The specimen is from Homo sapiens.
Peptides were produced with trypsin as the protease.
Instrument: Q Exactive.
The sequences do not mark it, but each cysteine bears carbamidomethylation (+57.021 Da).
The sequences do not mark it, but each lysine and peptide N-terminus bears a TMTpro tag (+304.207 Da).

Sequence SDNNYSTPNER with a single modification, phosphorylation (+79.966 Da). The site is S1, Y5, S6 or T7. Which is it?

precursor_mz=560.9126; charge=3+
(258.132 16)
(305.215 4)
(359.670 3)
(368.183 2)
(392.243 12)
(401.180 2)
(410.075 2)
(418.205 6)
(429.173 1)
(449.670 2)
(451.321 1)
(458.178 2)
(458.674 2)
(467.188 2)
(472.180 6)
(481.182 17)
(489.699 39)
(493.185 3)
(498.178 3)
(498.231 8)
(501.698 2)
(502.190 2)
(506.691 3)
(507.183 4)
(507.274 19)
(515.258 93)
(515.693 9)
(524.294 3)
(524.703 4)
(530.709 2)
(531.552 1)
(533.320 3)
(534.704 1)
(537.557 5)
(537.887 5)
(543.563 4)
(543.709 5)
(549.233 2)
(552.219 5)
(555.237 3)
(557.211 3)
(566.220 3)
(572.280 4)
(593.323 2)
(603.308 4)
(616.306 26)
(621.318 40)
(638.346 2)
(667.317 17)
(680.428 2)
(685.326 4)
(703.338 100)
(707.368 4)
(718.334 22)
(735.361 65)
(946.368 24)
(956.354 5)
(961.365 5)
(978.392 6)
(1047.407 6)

It is Y5, and not S6, that fits y6 at 703.338 and b5 at 978.392. A fit to y5 at 616.306, y6 at 703.338 and b5 at 978.392 is obtained with Y5 and not with T7. Agreement with b3 at 621.318, b4 at 735.361 and y7 at 946.368 is found for Y5 but not for S1. The answer is Y5, corresponding to SDNNY[Phospho]STPNER.

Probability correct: 0.99
Fragment matches: 703.338 = y6 | 515.258 = y4 | 735.361 = b4 | 621.318 = b3 | 616.306 = y5 | 946.368 = y7 | 718.334 = b4-17 | 507.274 = b2 | 258.132 = y4^2+ | 392.243 = b1 | 498.231 = y4-17 | 418.205 = y3 | 978.392 = b5 | 1047.407 = b6-18 | 961.365 = b5-17 | 685.326 = y6-18 | 305.215 = cleaved tag | 603.308 = b3-18 | 707.368 = a4 | 555.237 = parent-17^3+ | 593.323 = a3 | 530.709 = y8^2+ | 401.180 = y3-17